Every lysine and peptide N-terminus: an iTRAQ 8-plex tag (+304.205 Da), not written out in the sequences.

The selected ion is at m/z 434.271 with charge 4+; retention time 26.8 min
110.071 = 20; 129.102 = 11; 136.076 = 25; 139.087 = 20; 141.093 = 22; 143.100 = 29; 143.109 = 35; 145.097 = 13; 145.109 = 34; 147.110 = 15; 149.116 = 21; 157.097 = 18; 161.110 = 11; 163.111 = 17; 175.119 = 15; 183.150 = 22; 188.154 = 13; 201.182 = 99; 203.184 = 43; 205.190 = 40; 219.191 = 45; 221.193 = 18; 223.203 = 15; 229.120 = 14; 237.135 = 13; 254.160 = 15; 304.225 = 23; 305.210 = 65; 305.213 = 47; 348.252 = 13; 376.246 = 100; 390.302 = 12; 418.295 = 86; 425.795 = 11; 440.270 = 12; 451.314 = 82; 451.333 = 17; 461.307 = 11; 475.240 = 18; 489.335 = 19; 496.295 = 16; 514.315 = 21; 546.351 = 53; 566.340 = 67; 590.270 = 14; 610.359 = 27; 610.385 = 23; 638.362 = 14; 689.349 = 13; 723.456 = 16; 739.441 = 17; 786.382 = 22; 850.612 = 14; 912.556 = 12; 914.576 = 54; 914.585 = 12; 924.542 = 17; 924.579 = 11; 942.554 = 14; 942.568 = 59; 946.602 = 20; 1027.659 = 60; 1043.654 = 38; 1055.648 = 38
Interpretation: LPRPSSLLDK
Certainty: 0.99
Modified residues: only the fixed ones | Elemental formula: C64[13C]14H136N20[15N]2O21 | Calculated mass: 1733.0661 Da | Bond coverage: 7 of 9 | Protein: PH domain-containing protein (FERMT3, A0ABI8AMF2) | Position in protein: 213-222 | Taxon: Felis catus | Order not shown by the fragments: R3-S5
What each peak is: 451.314 y1+, 566.340 y2+, 440.270 y5++, 610.359 y8++, 418.295 b1+, 942.568 b6+, 1055.648 b7+, 376.246 b4-NH3++, 924.542 b6-H2O+, 390.302 a1+, 305.210 tag ion

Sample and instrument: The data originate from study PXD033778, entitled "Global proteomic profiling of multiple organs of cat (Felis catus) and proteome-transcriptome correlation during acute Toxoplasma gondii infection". The sample was prepared from Felis catus. Sample details: time: 7 days post-infection. The proteins had been digested by trypsin. The experiment used TripleTOF 5600 as its mass spectrometer.